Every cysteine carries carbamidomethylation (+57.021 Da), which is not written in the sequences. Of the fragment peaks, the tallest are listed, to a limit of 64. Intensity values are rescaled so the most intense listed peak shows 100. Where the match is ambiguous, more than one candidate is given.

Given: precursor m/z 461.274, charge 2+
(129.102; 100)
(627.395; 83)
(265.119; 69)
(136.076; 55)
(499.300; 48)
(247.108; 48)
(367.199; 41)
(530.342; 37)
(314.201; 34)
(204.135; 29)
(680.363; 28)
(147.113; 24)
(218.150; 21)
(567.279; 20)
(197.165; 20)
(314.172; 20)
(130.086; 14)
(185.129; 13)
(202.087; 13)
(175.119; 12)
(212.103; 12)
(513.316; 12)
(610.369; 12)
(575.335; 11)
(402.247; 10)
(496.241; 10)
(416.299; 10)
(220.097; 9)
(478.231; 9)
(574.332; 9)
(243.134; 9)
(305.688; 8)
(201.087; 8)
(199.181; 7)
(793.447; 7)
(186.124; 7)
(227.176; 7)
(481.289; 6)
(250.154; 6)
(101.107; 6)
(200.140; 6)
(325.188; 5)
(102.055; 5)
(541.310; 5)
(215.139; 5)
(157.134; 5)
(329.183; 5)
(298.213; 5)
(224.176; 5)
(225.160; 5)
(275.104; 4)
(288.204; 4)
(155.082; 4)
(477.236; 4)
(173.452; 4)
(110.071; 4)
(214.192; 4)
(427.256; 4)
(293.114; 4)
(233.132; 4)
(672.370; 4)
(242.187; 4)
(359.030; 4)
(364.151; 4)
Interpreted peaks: 101.107 = a1; 102.055 = imm(E); 129.102 = y1-H2O; 130.086 = y1-NH3; 136.076 = imm(Y); 147.113 = y1; 186.124 = y2-H2O; 204.135 = y2; 214.192 = a2; 224.176 = b2-H2O; 225.160 = b2-NH3; 242.187 = b2; 298.213 = internal IIA; 314.172 = internal IAE; 364.151 = internal AEY; 367.199 = y3; 427.256 = internal IIAE; 477.236 = internal IAEY; 478.231 = y4-H2O; 496.241 = y4; 567.279 = y5; 680.363 = y6; 793.447 = y7
Peptide call: KIIAEYGK - 0.99
Mods: none | Chemical formula: C43H72N10O12 | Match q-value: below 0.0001 | Protein match: Oxidoreductase, short chain dehydrogenase/reductase family protein (HMPREF0397_1946, D5RFG1) | Position in protein: 85-92 | Organism: Fusobacterium nucleatum | Measured neutral mass: 920.533 Da

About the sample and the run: Sample source (organism): Fusobacterium nucleatum subsp. nucleatum ATCC 23726. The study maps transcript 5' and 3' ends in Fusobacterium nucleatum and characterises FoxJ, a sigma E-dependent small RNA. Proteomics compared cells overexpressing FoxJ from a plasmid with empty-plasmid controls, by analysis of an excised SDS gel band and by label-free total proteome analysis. Experimental condition: strain: ATCC 23726; material: cells; genome: NZ_CP028109.1. Proteins were cut into peptides with trypsin. Fragmentation: HCD; instrument: Orbitrap Fusion.